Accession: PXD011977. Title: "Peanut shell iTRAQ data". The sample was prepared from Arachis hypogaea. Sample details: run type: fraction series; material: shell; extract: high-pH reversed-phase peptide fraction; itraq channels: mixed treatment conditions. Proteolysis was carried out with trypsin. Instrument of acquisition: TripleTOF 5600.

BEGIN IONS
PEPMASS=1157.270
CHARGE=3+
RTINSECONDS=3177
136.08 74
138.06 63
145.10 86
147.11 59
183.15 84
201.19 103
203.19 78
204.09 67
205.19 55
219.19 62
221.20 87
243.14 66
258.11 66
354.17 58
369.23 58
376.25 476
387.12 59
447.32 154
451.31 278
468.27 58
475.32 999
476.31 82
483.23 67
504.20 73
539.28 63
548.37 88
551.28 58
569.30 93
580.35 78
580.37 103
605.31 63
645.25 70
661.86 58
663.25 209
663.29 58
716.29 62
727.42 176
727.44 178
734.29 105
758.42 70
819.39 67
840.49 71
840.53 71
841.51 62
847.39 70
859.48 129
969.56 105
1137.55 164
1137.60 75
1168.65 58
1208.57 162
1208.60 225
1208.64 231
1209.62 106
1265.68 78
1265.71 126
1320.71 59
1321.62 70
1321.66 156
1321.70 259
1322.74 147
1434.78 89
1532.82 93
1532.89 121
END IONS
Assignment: (itraq8)-AVPEGTYDAIIVDSSDPIGPAQELFEK(itraq8), confident, 99%
Modified residues: an iTRAQ 8-plex tag on the N-terminus and an iTRAQ 8-plex tag on K27; Molecular formula: C142[13C]14H245N35[15N]2O51; Calculated mass: 3468.8126 Da; Intensity explained: 55%; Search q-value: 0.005; Residues whose order the peaks leave open: P3-T6, Y7-D8, V12-D16, P17-I18, A21-Q22
What each peak is: 475.32 b2, 376.25 b1, 451.31 y1, 1321.70 b10, 1208.60 b9, 663.25 int(PEGTYD), 727.42 y3, 1137.55 b8, 447.32 a2, 1322.74 y9, 859.48 b6, 1265.71 y8, 1532.89 y11, 969.56 y5, 1434.78 b11, 580.35 y2, 136.08 immonium Y, 840.53 y4, 758.42 y11-NH3(2+), 539.28 int(PAQEL), 661.86 y9(2+), 1168.65 y7, 354.17 int(GPAQ)